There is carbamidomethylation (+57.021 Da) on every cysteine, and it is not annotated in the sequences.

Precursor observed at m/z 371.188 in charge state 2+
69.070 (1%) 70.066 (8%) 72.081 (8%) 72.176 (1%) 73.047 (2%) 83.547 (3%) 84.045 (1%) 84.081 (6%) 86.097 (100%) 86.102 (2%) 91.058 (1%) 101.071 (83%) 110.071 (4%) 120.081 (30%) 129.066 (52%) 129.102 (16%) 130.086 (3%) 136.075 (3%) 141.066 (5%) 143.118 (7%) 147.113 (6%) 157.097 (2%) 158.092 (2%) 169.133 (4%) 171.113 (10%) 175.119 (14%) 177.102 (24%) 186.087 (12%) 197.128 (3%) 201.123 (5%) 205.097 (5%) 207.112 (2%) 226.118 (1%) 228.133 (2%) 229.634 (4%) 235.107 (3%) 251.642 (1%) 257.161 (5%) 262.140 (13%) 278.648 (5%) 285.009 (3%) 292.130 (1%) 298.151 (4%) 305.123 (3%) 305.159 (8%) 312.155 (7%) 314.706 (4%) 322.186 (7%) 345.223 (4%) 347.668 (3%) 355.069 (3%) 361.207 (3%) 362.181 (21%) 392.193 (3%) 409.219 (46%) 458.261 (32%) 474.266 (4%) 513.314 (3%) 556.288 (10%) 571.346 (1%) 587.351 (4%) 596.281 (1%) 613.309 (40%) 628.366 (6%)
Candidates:
1. GAGFSFR | 98%
PTMs: none; Molecular formula: C34H48N10O9; Cleavages seen: 5 of 6; From protein: FK506-binding protein (PSYICH_LOCUS13766, A0A9P0DB17); Position in protein: 326-332; Species: Psylliodes chrysocephalus; Measured neutral mass: 740.361 Da; Residues whose order the peaks leave open: G1-A2
Peaks accounted for:
175.119,y1 +R
322.186,y2 +F
409.219,y3 +S
556.288,y4 +F
278.648,y4^2
613.309,y5 +G
129.066,b2 +GA
186.087,b3 +G
305.159,y2-NH3
392.193,y3-NH3
596.281,y5-NH3
298.151,y5-H2O^2
101.071,a2
158.092,a3
362.181,precursor-H2O^2
177.102,int GF-CO
205.097,int GF
207.112,int FS-CO
235.107,int FS
292.130,int GFS
120.081,F immonium

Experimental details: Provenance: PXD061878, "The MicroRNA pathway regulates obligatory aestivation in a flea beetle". The sample was prepared from Psylliodes chrysocephalus. Experimental condition: material: whole body, adult females (pool of 4). The proteins underwent trypsin digestion. MS/MS on Q Exactive, fragmentation by HCD.